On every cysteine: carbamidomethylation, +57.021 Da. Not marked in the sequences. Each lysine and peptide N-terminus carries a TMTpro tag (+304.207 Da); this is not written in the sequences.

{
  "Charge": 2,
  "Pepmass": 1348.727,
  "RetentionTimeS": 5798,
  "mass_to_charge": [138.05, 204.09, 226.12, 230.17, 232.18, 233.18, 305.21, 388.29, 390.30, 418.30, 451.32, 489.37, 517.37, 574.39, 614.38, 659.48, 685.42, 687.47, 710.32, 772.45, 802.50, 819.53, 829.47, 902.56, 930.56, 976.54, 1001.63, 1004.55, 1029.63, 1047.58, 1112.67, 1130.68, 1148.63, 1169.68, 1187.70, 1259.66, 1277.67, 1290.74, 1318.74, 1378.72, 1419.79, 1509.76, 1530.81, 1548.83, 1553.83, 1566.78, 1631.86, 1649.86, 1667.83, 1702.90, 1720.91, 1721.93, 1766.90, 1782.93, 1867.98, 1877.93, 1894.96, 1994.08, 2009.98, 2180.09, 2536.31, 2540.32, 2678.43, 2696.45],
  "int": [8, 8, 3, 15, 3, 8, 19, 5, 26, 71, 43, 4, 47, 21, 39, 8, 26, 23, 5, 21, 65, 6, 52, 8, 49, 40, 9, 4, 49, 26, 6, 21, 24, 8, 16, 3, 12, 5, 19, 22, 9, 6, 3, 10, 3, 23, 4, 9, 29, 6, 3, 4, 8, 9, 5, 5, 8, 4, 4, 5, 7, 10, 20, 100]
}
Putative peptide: IVGLDQVTGMTETAFGSAYK (secure)
PTMs: only the fixed ones | Formula: C108[13C]14H196N24[15N]4O37S | Bonds covered: 19 of 19 | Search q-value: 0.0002 | Source protein: Myosin-10 (Myh10, Q9JLT0) | Organism: Rattus norvegicus | Neutral mass: 2695.439 Da | Residues whose order the peaks leave open: none
Peak labels:
- tag ion, 305.21
- a1, 390.30
- b1, 418.30
- y1, 451.32
- a2, 489.37
- b2, 517.37
- b3, 574.39
- y2, 614.38
- a4, 659.48
- y3, 685.42
- b4, 687.47
- y4, 772.45
- b5, 802.50
- y5, 829.47
- a6, 902.56
- b6, 930.56
- y6, 976.54
- a7, 1001.63
- b7, 1029.63
- y7, 1047.58
- b8-H2O, 1112.67
- b8, 1130.68
- y8, 1148.63
- b9-H2O, 1169.68
- b9, 1187.70
- y9-H2O, 1259.66
- y9, 1277.67
- a10, 1290.74
- b10, 1318.74
- y10, 1378.72
- b11, 1419.79
- y11, 1509.76
- b12-H2O, 1530.81
- b12, 1548.83
- y12, 1566.78
- b13-H2O, 1631.86
- b13, 1649.86
- y13, 1667.83
- b14-H2O, 1702.90
- b14, 1720.91
- b14 13C, 1721.93
- y14, 1766.90
- b15, 1867.98
- y15-NH3, 1877.93
- y15, 1894.96
- y16, 2009.98
- y18, 2180.09
- precursor, 2696.45

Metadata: In terms of species, the sample is from Rattus norvegicus. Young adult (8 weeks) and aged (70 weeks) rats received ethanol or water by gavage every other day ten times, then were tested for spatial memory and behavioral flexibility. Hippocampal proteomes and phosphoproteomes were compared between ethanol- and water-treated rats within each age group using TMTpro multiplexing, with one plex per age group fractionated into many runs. Sample conditions: material: hippocampus; time: young adult (8 weeks old at start); tmt mix: ethanol gavage and water gavage rats; fraction: 12. The peptides result from digestion with trypsin. Instrument | Q Exactive HF.